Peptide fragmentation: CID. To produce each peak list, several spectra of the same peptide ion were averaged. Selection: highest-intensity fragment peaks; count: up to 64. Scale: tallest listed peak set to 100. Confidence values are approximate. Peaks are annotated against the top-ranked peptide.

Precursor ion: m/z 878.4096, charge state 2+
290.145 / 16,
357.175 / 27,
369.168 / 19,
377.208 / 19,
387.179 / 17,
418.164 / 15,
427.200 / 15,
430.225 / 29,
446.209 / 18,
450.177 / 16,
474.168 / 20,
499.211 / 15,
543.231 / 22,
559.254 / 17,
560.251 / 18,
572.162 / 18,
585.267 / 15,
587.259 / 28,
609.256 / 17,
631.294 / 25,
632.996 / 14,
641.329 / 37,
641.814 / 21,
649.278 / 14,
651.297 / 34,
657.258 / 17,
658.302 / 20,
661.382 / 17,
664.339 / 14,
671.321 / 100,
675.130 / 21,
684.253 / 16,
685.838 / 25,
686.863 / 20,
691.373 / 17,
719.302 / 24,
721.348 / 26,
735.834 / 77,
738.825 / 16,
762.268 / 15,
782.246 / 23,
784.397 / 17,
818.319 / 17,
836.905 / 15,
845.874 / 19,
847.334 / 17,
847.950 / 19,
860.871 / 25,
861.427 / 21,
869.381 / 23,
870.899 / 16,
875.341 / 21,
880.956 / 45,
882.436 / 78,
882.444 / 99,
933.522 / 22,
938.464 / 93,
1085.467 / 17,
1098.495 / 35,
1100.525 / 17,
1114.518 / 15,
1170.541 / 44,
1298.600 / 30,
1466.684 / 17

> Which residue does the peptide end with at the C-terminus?
Arginine [R].

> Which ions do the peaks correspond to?
  290.15 y(2)
  427.20 y(3)
  671.32 y(5)
  784.40 y(6)
  938.46 y(8)
  1098.50 y(9)
  585.27 y(10)²⁺
  1298.60 y(11)
  735.83 y(13)²⁺
  387.18 b(4)
  587.26 b(6)
  658.30 b(7)
  818.32 b(8)
  875.34 b(9)
  1085.47 b(11)
  1466.68 b(14)
  369.17 b(4)-H2O
  869.38 p-H2O²⁺

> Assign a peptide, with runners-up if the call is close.
GLDTAEAC(+57.02)GPLPFHDR, 0.99

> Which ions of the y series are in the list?
y2, y3, y5, y6, y8, y9, y10, y11 and y13.

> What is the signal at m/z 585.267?
The ion y(10)²⁺ accounts for m/z 585.267: the last 10 residues (ACGPLPFHDR), charge 2+.

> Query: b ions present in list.
b4, b6, b7, b8, b9, b11 and b14.